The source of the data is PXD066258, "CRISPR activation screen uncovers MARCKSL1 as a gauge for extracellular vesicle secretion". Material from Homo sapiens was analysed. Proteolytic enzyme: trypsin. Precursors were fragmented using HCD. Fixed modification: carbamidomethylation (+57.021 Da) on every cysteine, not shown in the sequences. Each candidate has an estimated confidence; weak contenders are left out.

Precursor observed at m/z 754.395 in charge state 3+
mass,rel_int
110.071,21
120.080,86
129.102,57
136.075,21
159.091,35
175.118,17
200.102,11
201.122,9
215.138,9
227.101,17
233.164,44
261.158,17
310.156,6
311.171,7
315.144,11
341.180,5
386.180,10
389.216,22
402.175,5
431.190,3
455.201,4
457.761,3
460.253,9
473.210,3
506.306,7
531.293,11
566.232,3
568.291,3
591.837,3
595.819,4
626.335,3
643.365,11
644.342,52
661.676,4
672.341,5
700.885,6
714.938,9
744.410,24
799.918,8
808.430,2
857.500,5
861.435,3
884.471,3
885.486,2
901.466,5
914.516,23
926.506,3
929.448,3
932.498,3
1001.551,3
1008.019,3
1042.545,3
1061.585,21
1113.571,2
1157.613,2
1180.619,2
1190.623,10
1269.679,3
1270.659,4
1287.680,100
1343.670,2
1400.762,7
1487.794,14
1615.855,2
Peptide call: FIQAWQSLPEFGITHFIAR
P(correct): 0.99
Modifications: none
Molecular formula: C109H157N27O26
Explained intensity: 81%
Protein: Fermitin family homolog 2 (FERMT2, Q96AC1)
Location: 558-576
Taxon: Homo sapiens
Precursor neutral mass: 2260.163 Da
Stretches of unproven order: F1-I2, F16-A18
Peak annotations:
175.118 → y1+
506.306 → y4+
643.365 → y5+
744.410 → y6+
857.500 → y7+
914.516 → y8+
457.761 → y8++
1061.585 → y9+
531.293 → y9++
1190.623 → y10+
595.819 → y10++
1287.680 → y11+
644.342 → y11++
1400.762 → y12+
700.885 → y12++
1487.794 → y13+
1615.855 → y14+
808.430 → y14++
901.466 → y15++
261.158 → b2+
389.216 → b3+
460.253 → b4+
626.335 → y5-NH3+
1269.679 → y11-H2O+
1270.659 → y11-NH3+
799.918 → y14-NH3++
233.164 → a2+
200.102 → int(QA)
201.122 → int(SL)
215.138 → int(IT)
227.101 → int(PE)
315.144 → int(WQ)
386.180 → int(QAW)
402.175 → int(WQS)
431.190 → int(PEFG)
473.210 → int(AWQS)
110.071 → imm H
120.080 → imm F
159.091 → imm W